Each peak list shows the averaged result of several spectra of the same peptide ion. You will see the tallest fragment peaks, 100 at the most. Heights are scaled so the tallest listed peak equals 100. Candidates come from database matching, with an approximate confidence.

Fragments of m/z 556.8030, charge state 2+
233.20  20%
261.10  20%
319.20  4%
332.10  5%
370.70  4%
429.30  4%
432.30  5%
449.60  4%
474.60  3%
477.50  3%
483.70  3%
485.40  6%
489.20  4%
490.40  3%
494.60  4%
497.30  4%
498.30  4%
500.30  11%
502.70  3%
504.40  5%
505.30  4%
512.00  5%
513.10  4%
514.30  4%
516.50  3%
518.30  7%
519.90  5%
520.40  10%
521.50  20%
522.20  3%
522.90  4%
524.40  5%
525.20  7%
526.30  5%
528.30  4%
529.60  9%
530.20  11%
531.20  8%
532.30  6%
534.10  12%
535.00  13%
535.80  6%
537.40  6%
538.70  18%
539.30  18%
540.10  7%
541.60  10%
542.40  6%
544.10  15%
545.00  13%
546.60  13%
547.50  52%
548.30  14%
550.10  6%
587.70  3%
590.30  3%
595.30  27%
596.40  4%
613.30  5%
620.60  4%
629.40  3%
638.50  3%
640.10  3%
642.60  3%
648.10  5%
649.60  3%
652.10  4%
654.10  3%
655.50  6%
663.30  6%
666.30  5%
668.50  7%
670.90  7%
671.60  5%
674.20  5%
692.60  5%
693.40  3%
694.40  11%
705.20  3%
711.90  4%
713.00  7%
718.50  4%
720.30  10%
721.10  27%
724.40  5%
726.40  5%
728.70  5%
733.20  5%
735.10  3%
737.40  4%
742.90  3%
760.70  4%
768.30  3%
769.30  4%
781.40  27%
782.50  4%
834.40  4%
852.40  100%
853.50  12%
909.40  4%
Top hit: FLASVYLDGK (firm, 99%)
Calculated mass: 1111.5914 Da; Matched intensity: 39%; Protein: Heat shock factor protein (hsf1, Q02953); Organism: Schizosaccharomyces pombe; Stretches of unproven order: F1-L2, G9-K10
Marked peaks: 233.20 -> a2, 261.10 -> b2, 319.20 -> y3, 332.10 -> b3, 432.30 -> y4, 500.30 -> b5-H2O, 518.30 -> b5, 547.50 -> precursor-H2O++, 595.30 -> y5, 596.40 -> y5 iso1, 663.30 -> b6-H2O, 694.40 -> y6, 781.40 -> y7, 782.50 -> y7 iso1, 834.40 -> y8-H2O, 852.40 -> y8, 853.50 -> y8 iso1, 909.40 -> b8

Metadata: Derived from Schizosaccharomyces pombe. MS2 fragmentation method: CID. Fragment m/z values are accurate only to about 0.5.